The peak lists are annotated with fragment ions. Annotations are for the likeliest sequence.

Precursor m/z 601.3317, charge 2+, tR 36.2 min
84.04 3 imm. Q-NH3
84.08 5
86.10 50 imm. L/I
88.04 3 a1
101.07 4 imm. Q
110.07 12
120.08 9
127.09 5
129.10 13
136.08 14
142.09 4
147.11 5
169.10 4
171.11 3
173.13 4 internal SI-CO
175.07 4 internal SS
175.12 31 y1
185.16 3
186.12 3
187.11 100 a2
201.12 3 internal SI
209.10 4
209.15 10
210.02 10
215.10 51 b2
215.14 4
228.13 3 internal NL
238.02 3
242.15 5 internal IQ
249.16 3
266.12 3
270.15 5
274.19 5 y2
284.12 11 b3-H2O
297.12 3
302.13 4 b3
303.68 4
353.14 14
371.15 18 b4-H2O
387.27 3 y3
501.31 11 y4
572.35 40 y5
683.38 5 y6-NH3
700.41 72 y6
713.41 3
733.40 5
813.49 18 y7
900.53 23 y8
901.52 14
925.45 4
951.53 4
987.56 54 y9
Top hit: DVSSIQANLVR, 99%
Modified residues: none; Formula: C50H88N16O18; Theoretical neutral mass: 1200.6463 Da; Precursor mass error: +2.2 ppm; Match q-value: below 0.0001; Precursor neutral mass: 1200.649 Da; Order not shown by the fragments: D1-V2

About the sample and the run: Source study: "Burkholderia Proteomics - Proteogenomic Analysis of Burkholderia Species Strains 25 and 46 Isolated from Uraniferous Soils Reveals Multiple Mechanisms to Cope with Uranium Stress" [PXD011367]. Sample from Burkholderia sp. H5.7(2011). Recorded for this sample: strain: SRS-46; genome: SAMN08567954; material: cells; treatment: untreated (no uranium); dose: 0 µM uranium; time: 1 day; medium: 4 M medium with 0.04% yeast extract. Proteins were proteolysed with trypsin. Note that the instrument was Q Exactive.